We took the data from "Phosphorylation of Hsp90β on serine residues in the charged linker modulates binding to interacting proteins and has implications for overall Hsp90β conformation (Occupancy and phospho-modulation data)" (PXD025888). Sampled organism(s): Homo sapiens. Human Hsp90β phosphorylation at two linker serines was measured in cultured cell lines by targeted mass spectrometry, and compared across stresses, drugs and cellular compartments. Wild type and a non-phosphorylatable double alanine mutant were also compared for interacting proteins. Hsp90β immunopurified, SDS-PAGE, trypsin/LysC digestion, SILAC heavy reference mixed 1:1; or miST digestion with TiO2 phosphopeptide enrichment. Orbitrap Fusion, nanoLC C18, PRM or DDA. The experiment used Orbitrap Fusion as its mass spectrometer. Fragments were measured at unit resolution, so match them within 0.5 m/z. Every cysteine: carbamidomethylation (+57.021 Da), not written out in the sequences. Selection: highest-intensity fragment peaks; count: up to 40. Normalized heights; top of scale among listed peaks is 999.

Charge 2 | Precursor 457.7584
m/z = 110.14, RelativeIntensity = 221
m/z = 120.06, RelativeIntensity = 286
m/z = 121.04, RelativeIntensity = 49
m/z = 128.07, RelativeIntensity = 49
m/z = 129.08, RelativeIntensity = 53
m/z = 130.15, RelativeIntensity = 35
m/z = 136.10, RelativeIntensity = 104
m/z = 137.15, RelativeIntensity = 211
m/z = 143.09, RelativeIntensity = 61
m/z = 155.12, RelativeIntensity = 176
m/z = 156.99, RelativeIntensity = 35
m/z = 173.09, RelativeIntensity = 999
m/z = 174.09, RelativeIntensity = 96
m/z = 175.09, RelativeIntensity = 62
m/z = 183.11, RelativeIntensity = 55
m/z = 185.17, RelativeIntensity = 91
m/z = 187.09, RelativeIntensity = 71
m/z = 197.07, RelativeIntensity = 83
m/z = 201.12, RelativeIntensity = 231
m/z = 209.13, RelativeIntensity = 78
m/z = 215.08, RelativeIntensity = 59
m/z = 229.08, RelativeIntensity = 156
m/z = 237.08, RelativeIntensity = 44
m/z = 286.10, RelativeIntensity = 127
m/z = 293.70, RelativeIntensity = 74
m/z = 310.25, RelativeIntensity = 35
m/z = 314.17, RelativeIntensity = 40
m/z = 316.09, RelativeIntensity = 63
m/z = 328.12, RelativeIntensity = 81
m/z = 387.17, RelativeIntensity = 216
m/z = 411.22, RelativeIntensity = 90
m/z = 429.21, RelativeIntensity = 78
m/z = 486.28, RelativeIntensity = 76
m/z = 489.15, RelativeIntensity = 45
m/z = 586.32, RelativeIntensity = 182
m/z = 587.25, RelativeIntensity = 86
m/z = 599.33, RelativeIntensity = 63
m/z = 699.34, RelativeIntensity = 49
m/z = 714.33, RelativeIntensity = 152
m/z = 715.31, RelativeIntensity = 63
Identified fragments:
155.12: y1 +K[Label:13C(6)15N(2)]
286.10: y2 +M
387.17: y3 +T
486.28: y4 +V
599.33: y5 +L
714.33: y6 +D
201.12: b2 +SL
316.09: b3 +D
429.21: b4 +L
137.15: y1-H2O
183.11: b2-H2O
411.22: b4-H2O
173.09: a2
715.31: y6 M+1
Rank 1: SLDLVTMK[Label:13C(6)15N(2)] (99%)
Modifications: a heavy SILAC label on K8 | Molecular formula: C33[13C]6H71N7[15N]2O13S | Calculated mass: 913.5034 Da | Precursor mass error: -1.3 ppm | Bonds covered: 6 of 7 | Precursor neutral mass: 913.502 Da